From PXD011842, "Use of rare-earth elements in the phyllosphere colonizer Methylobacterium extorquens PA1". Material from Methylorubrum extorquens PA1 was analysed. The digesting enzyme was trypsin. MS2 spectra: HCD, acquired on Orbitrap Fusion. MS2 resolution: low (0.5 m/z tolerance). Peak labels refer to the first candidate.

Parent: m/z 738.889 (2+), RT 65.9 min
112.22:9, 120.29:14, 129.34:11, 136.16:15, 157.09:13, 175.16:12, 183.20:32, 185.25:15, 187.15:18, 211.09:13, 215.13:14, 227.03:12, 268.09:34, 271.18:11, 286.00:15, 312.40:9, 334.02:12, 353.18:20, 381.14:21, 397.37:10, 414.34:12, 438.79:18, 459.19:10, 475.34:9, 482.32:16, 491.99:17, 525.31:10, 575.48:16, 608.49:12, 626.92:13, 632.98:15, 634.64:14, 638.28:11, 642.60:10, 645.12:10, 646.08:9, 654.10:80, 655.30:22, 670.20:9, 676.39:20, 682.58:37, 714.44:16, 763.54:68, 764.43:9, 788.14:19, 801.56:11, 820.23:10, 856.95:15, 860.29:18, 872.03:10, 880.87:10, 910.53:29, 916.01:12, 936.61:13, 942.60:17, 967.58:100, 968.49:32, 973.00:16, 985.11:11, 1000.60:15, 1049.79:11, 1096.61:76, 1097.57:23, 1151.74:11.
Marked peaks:
* 175.16 = y1+
* 575.48 = y5+
* 676.39 = y6+
* 763.54 = y7+
* 910.53 = y8+
* 967.58 = y9+
* 1096.61 = y10+
* 654.10 = y12++
* 682.58 = y13++
* 268.09 = b3+
* 381.14 = b4+
* 714.44 = b7+
* 801.56 = b8+
* 157.09 = y1-H2O+
* 353.18 = a4+
* 482.32 = a5+
* 120.29 = imm. F
* 764.43 = y7+ isotope
* 968.49 = y9+ isotope
* 1097.57 = y10+ isotope
Leading candidate: IGPLEGFSTAEVTR [99%]
PTMs: none
Matched intensity: 52%
Backbone bonds with an ion: 10 of 13
Protein match: Secondary thiamine-phosphate synthase enzyme YjbQ (KEC54_17860, A0AAX3WBN5)
Species: Methylorubrum extorquens
Precursor neutral mass: 1475.763 Da
Residues the ladder does not order: A10-T13